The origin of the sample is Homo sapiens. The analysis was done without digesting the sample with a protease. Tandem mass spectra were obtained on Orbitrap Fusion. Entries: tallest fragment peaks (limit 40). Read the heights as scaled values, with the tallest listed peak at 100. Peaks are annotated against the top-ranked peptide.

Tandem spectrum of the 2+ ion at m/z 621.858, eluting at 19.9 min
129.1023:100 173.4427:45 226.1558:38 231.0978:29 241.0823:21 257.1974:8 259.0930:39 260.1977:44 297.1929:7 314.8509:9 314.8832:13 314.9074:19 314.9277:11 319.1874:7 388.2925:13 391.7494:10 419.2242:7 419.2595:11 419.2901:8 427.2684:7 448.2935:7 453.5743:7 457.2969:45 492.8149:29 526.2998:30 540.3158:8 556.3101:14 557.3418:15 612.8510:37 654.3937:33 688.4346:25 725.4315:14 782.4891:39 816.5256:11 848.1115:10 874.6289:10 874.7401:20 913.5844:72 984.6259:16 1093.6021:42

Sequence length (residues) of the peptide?
Residues: 11.

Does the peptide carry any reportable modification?
No reportable modification.

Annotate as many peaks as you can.
260.1977 → y2
388.2925 → y3
688.4346 → y6
816.5256 → y7
913.5844 → y8
457.2969 → y8^2+
984.6259 → y9
492.8149 → y9^2+
557.3418 → y10^2+
259.0930 → b2
556.3101 → b10^2+
448.2935 → y8-H2O^2+
241.0823 → b2-H2O
1093.6021 → b10-H2O
231.0978 → a2
612.8510 → precursor-H2O^2+
226.1558 → PK internal
257.1974 → KK internal
297.1929 → APK internal
526.2998 → PKTAQ internal
654.3937 → PKTAQK internal

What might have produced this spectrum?
EEAPKTAQKKL
Confidence: confident